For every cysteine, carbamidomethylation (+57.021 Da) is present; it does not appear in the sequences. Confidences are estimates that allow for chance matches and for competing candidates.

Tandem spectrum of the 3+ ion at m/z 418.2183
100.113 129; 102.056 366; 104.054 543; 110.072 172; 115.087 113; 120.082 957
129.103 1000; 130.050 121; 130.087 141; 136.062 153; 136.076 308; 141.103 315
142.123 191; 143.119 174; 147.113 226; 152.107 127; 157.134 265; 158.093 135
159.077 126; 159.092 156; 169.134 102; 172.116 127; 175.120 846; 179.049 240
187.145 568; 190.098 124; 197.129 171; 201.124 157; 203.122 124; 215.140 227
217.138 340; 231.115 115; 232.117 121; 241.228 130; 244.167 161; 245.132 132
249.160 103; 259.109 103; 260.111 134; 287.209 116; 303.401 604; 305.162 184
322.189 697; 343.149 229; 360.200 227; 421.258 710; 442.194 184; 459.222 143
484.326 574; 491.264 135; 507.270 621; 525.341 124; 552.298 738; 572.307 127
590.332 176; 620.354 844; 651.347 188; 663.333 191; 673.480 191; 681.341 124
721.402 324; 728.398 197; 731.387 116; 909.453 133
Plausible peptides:
- NTKDIEMVFR, 99%
PTMs: none
Calculated mass: 1251.6282 Da
Share of listed intensity explained: 34%
Cleavages seen: 7 of 9
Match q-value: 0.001
Precursor neutral mass: 1251.633 Da
Peptide ends: one end was not made by the enzyme
Order not fixed by the main ion series: N1-K3
Assignments: 102.056: imm E; 104.054: imm M; 120.082: imm F; 158.093: y1-NH3+; 175.120: y1+; 305.162: y2-NH3+; 322.189: y2+; 421.258: y3+; 442.194: b4-NH3+; 459.222: b4+; 552.298: y4+; 572.307: b5+; 663.333: y5-H2O+; 681.341: y5+; 909.453: y7+

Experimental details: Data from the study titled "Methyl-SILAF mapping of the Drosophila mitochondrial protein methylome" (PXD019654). The origin of the sample is Drosophila melanogaster. Proteolysis was carried out with trypsin. Which fragmentation method? HCD.